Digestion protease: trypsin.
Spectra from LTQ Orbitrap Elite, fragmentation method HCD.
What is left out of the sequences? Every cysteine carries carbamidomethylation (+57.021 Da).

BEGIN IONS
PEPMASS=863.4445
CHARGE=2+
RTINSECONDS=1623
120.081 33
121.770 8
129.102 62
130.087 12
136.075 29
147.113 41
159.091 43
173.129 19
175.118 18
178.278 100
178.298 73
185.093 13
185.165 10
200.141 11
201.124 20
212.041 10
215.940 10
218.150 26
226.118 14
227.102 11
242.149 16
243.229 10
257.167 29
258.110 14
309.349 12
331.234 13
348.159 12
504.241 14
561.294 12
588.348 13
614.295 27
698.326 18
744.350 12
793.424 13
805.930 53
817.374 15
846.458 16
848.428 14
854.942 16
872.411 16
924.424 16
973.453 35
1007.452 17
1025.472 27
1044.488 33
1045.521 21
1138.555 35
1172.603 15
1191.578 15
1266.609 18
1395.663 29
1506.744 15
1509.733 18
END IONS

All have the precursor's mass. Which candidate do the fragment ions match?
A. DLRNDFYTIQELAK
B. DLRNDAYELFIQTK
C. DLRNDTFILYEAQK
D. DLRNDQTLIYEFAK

Candidate A.

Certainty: confident, 99%
Assignments:
ion	m/z
y1	147.11
y2	218.15
y3	331.23
y13++	805.93
b5	614.30
b7	924.42
b8	1025.47
b9	1138.56
b10	1266.61
b11	1395.66
b11++	698.33
y1-H2O	129.10
y1-NH3	130.09
y2-H2O	200.14
b8-H2O	1007.45
b8-H2O++	504.24
a2	201.12
precursor-NH3++	854.94
imm. F	120.08
imm. Y	136.08